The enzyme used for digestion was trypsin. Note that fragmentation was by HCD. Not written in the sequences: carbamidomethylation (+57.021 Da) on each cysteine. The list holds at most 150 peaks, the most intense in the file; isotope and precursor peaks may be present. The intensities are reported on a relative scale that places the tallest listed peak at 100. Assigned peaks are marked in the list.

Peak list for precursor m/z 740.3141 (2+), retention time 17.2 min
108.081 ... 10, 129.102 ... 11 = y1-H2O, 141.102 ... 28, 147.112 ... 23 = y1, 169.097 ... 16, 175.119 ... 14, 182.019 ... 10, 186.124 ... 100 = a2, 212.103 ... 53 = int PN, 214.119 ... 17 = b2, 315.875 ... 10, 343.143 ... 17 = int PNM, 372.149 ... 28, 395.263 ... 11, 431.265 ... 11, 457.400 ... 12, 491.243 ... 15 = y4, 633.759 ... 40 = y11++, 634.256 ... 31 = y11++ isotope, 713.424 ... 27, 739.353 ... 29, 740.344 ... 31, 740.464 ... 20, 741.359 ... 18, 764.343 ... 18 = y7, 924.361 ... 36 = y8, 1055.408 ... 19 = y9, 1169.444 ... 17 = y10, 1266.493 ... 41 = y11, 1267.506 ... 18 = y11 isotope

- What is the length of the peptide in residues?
  13 residues long.

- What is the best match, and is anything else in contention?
  NVPNMCGTDNTEK
Match confidence: secure, 99%

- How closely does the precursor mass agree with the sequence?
  Calculation gives m/z 740.3138, hence an error of +0.5 ppm.

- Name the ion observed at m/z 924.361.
  That peak, m/z 924.361, is y8: the last 8 residues (CGTDNTEK), charge 1+.

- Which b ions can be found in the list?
  b2.